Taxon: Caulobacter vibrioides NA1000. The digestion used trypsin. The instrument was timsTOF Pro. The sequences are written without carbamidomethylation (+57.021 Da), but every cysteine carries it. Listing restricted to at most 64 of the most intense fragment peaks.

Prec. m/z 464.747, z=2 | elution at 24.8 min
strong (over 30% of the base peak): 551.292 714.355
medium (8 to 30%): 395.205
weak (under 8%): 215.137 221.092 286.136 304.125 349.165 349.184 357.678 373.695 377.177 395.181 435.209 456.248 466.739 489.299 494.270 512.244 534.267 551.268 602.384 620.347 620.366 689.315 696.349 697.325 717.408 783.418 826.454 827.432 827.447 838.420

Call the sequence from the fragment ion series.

The precursor at m/z 464.747 with charge 2+ has a neutral mass of 927.479 Da.

y ions: C-terminus first, starting mass water plus a proton (19.018):
y(n) 395.205: +376.187 = an unread stretch
y(n) 494.270: +99.065 = V
y(n) 551.292: +57.022 = G
y(n) 714.355: +163.063 = Y
y(n) 827.447: +113.092 = L/I
From the end of the y ladder to the whole peptide (MH+): 101.04 = T

These steps get as far as TLYGV(376.187 Da), leaving the gaps open. L stands for leucine or isoleucine, which have the same mass.

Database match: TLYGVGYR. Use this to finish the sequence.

GYR weighs 376.186, for the gap of 376.187.
Its calculated mass is 927.481 Da, and the precursor gives 927.479.

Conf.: 99%
Interpreted peaks: 714.355: y6, 551.292: y5, 395.205: y3, 494.270: y4, 827.447: y7, 697.325: y6-17, 534.267: y5-17, 357.678: y6^2+, 349.165: y6-17^2+, 215.137: b2, 221.092: int YG